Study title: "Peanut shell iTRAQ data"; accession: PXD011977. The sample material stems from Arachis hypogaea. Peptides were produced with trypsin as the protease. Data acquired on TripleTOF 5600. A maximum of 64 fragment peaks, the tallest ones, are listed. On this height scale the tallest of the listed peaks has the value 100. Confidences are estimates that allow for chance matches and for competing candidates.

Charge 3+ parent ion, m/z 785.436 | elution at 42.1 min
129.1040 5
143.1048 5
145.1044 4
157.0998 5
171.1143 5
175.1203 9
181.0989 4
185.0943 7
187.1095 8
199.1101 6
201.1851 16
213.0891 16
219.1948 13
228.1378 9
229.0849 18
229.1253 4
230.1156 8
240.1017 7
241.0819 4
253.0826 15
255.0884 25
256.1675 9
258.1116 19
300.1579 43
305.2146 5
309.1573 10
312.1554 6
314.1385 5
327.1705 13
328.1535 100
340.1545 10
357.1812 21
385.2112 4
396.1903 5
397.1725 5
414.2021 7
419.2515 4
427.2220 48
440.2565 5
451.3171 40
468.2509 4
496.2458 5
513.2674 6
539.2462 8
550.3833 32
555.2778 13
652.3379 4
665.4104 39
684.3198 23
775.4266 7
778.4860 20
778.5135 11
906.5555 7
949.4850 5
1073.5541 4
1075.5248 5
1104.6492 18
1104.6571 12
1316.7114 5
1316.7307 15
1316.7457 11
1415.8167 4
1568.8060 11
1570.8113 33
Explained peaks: 451.32 y1 +K(+304.21), 550.38 y2 +V, 665.41 y3 +D, 778.49 y4 +I, 906.56 y5 +Q, 1104.66 y7 +PT, 1316.73 y9 +PD, 1415.82 y10 +V, 229.08 b2 +(+42.01)-AD, 328.15 b3 +V, 427.22 b4 +V, 555.28 b5 +Q, 684.32 b6 +E, 300.16 a3, 213.09 int. PD, 230.12 int. TQ, 256.17 int. VGV, 312.16 int. VPD, 385.21 int. EVGV, 539.25 int. PDPTQ, 305.21 tag ion
ID: (+42.01)-ADVVQEVGVVPDPTQIDVK(+304.21) (prob. 0.99)
Modified residues: acetylation on the N-terminus and an iTRAQ 8-plex tag on K19; Explained intensity: 55%; Source protein: Small ribosomal subunit protein uS7 domain-containing protein (Ahy_A02g005859, A0A445E7W3); Precursor neutral mass: 2353.286 Da